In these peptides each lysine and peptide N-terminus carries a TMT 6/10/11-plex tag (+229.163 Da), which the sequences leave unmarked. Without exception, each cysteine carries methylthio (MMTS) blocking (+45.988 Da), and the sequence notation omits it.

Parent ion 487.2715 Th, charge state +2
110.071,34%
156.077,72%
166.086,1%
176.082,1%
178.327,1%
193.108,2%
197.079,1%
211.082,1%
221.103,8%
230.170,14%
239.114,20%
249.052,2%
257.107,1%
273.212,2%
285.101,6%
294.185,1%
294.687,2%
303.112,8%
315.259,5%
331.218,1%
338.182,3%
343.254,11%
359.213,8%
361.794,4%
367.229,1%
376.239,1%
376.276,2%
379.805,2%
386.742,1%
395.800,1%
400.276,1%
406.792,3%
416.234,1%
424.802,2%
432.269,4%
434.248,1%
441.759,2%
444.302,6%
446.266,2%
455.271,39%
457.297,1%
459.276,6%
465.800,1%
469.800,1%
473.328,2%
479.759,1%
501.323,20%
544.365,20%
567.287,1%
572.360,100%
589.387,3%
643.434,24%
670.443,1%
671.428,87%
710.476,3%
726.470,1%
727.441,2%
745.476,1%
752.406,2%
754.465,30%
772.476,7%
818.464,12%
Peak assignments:
- y1 +H, 156.077
- y2 +M(ox), 303.112
- b1 +L, 343.254
- b2 +T, 444.302
- b3 +G, 501.323
- b4 +A, 572.360
- b5 +V, 671.428
- b6 +M(ox), 818.464
- y2-CH4SO, 239.114
- y2-H2O, 285.101
- y3-CH4SO, 338.182
- y6-CH4SO, 567.287
- b6-CH4SO, 754.465
- a1, 315.259
- a3, 473.328
- a4, 544.365
- a5, 643.434
- prec-CH4SO 2+, 455.271
- imm H, 110.071
- intact tag, 230.170
Hits:
* LTGAVM(ox)H (99%)
Modifications: oxidation on M6
Formula: C39[13C]4H73N10[15N]O12S
Precursor mass error: +2.0 ppm
Intensity explained: 84%
Backbone bonds with an ion: 6 of 6
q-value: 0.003
Measured neutral mass: 972.528 Da
Residues whose order the peaks leave open: none

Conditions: Species of origin: Mus musculus. The sample: strain: C57BL/6J; material: quadriceps muscle; extract: TiO2 phosphopeptide enrichment (acetyl-lysine flow-through); sex: male; mixed groups: young, aged, aged + Corylin, pooled reference. Cleavage enzyme: trypsin. For these measurements the instrument was Orbitrap Fusion Lumos.